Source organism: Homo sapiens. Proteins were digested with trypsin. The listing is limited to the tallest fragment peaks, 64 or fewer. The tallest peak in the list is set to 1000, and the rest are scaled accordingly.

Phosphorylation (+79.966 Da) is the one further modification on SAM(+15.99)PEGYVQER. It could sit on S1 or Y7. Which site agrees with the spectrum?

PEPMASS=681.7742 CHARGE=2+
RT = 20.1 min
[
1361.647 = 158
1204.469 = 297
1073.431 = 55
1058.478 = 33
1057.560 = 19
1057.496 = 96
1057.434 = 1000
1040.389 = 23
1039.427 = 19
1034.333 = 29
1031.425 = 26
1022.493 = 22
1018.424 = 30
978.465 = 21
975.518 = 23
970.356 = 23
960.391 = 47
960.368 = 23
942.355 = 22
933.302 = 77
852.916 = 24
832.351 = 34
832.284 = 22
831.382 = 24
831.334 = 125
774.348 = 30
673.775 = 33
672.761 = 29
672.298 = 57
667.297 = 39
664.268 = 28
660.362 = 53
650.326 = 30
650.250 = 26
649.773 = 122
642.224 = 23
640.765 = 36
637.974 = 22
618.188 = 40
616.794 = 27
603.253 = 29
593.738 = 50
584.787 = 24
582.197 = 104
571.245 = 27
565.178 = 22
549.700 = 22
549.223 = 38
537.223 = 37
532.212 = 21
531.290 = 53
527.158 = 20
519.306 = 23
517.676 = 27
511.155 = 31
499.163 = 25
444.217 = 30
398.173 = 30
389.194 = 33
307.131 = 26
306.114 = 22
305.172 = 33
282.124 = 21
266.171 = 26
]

Y7, not S1, is consistent with y6 at 831.334, y8 at 1057.434 and y9 at 1204.469. The modified residue is Y7: SAM(+15.99)PEGY(+79.97)VQER.

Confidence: 0.99
Fragment assignments: 1057.434: y8, 1204.469: y9, 831.334: y6, 649.773: precursor-CH4SO++, 531.290: y4, 593.738: y9-H2O++, 960.391: y7, 672.761: precursor-H2O++, 1040.389: y8-NH3, 942.355: y7-H2O, 306.114: b3, 532.212: b5, 527.158: int PEGY(+79.97), 1039.427: y8-H2O